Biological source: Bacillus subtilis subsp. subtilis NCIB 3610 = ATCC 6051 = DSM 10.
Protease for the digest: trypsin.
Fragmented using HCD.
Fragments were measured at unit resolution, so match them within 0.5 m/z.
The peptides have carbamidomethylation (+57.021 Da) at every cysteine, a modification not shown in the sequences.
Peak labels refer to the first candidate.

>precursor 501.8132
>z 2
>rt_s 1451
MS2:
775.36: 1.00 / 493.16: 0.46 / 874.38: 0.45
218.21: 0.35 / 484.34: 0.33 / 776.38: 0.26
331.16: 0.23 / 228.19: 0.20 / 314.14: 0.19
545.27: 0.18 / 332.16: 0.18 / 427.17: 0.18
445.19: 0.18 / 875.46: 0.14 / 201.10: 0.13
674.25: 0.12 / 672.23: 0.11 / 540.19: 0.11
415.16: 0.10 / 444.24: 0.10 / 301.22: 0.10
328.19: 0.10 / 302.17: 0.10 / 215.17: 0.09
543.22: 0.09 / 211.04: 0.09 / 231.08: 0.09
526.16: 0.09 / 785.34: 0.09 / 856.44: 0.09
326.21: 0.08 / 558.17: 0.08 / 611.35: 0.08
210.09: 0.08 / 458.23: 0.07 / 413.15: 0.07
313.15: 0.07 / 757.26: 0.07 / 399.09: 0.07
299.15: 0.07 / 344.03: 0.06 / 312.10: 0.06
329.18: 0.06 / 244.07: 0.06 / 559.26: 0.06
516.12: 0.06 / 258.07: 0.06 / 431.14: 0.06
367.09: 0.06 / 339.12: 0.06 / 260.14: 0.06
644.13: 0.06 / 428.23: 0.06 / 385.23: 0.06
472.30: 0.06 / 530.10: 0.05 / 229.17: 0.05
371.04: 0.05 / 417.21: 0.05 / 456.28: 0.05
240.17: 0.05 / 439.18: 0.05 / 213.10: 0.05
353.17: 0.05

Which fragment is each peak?
- 218.21: y(2)
- 331.16: y(3)
- 444.24: y(4)
- 545.27: y(5)
- 674.25: y(6)
- 775.36: y(7)
- 874.38: y(8)
- 228.19: b(2)
- 458.23: b(4)
- 672.23: b(6)
- 785.34: b(7)
- 856.44: b(8)
- 201.10: y(2)-NH3
- 313.15: y(3)-H2O
- 314.14: y(3)-NH3
- 427.17: y(4)-NH3
- 210.09: b(2)-H2O
- 211.04: b(2)-NH3
- 312.10: b(3)-NH3
- 301.22: a(3)
- 493.16: parent-H2O^2
- 428.23: y(4)-NH3 iso1
- 776.38: y(7) iso1
- 875.46: y(8) iso1

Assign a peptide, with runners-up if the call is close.
KVTETLLAK
How sure: confident, 99%